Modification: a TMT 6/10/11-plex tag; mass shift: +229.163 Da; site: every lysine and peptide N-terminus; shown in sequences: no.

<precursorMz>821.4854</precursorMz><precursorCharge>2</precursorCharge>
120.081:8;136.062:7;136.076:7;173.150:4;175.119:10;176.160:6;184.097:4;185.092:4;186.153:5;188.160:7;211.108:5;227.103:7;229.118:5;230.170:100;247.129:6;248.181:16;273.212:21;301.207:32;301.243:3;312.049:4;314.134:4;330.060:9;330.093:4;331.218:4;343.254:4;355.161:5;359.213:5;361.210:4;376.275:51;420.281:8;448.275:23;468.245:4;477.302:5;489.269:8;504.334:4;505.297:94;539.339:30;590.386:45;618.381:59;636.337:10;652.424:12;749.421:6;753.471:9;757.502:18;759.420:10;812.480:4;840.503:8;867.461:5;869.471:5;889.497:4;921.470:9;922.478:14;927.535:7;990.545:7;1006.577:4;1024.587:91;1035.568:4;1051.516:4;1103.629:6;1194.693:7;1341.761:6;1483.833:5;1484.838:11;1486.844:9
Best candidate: AFGIPSSTLYK 99%
Modifications: only the fixed ones; Monoisotopic mass: 1640.9543 Da; Precursor mass error: +1.2 ppm; Bonds covered: 10 of 10; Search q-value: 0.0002; Protein: Pipsqueak, isoform O (psq, A0A6M3Q7H0); Location: 790-800; Observed mass: 1640.956 Da
Annotated peaks:
376.275 y1
539.339 y2
652.424 y3
753.471 y4
840.503 y5
927.535 y6
1024.587 y7
1194.693 y9
1341.761 y10
301.207 b1
448.275 b2
505.297 b3
618.381 b4
889.497 b7
990.545 b8
1103.629 b9
1006.577 y7-H2O
273.212 a1
420.281 a2
477.302 a3
590.386 a4
812.480 prec-H2O 2+
185.092 int. PS
120.081 imm. F
136.076 imm. Y
230.170 cleaved tag

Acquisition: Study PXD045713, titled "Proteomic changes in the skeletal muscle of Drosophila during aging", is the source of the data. Derived from Drosophila melanogaster. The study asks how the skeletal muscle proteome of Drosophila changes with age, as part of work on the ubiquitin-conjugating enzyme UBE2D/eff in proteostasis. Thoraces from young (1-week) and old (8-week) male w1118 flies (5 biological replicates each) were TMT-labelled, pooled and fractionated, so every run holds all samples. Proteins were proteolysed with trypsin. These are HCD spectra acquired on Orbitrap Fusion.